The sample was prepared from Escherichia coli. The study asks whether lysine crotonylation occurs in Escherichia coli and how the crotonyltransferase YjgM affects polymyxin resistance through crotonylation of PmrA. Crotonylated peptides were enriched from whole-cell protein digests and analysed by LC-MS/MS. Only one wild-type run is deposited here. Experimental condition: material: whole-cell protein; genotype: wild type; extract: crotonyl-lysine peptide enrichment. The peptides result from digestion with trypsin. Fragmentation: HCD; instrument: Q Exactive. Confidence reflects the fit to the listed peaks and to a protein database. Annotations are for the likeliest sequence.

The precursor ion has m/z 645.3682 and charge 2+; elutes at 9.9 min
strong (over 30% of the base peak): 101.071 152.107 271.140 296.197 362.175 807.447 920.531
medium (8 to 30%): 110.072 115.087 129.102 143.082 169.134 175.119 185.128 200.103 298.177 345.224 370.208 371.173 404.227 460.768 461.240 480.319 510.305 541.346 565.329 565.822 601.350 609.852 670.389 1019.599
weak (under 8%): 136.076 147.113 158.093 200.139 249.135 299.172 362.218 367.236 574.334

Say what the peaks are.
* 175.119 = y(1) +R
* 345.224 = y(3) +GI
* 541.346 = y(4) +K[Crotonyl]
* 670.389 = y(5) +E
* 807.447 = y(6) +H
* 404.227 = y(6)++
* 920.531 = y(7) +L
* 460.768 = y(7)++
* 1019.599 = y(8) +V
* 510.305 = y(8)++
* 574.334 = y(9)++ +Q
* 609.852 = y(10)++ +A
* 143.082 = b(2) +AA
* 271.140 = b(3) +Q
* 370.208 = b(4) +V
* 158.093 = y(1)-NH3
* 565.329 = y(9)-H2O++
* 565.822 = y(9)-NH3++
* 115.087 = a(2)
* 200.103 = int AQ
* 299.172 = int AQV
* 367.236 = int K[Crotonyl]GI
* 101.071 = imm. Q
* 110.072 = imm. H

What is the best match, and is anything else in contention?
AAQVLHEK[Crotonyl]GIR (99%)

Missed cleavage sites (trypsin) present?
Count: 0.

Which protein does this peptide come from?
Ribokinase (rbsK, P0A9J7), residues 208 to 218.

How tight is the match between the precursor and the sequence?
-2.6 ppm, based on a calculated m/z of 645.3699.